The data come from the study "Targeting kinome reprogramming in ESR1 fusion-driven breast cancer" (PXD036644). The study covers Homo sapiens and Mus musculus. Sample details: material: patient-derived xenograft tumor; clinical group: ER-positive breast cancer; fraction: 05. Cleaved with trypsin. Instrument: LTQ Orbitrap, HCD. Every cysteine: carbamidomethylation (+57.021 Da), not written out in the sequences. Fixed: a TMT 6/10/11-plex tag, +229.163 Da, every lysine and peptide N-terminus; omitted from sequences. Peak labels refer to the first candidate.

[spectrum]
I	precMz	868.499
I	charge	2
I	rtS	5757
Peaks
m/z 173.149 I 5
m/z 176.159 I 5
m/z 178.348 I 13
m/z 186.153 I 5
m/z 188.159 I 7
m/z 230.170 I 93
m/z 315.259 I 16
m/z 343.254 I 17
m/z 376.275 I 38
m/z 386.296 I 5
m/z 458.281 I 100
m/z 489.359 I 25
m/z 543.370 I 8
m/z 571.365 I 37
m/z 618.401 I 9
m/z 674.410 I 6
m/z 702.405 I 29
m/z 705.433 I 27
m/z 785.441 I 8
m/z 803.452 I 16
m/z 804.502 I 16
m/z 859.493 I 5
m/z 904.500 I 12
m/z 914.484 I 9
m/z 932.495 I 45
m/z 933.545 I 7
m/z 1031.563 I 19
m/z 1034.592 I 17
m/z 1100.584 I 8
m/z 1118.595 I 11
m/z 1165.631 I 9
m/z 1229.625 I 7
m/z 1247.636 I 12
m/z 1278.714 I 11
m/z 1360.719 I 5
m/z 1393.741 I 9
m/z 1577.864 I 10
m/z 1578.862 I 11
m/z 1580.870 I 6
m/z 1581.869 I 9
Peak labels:
y1: 376.275
y2: 489.359
y3: 618.401
y4: 705.433
y5: 804.502
y6: 933.545
y7: 1034.592
y8: 1165.631
y9: 1278.714
y10: 1393.741
b1: 343.254
b2: 458.281
b3: 571.365
b4: 702.405
b5: 803.452
b6: 932.495
b7: 1031.563
b8: 1118.595
b9: 1247.636
b10: 1360.719
b5-H2O: 785.441
b6-H2O: 914.484
b8-H2O: 1100.584
b9-H2O: 1229.625
a1: 315.259
a3: 543.370
a4: 674.410
a6: 904.500
parent-H2O++: 859.493
intact tag: 230.170
Leading candidate: LDLMTEVSELK [very strong]
Mods: only the fixed ones; Elemental formula: C71[13C]8H136N14[15N]2O24S; Theoretical neutral mass: 1734.9843 Da; Backbone bonds with an ion: 10 of 10; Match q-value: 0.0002; Residues the ladder does not order: none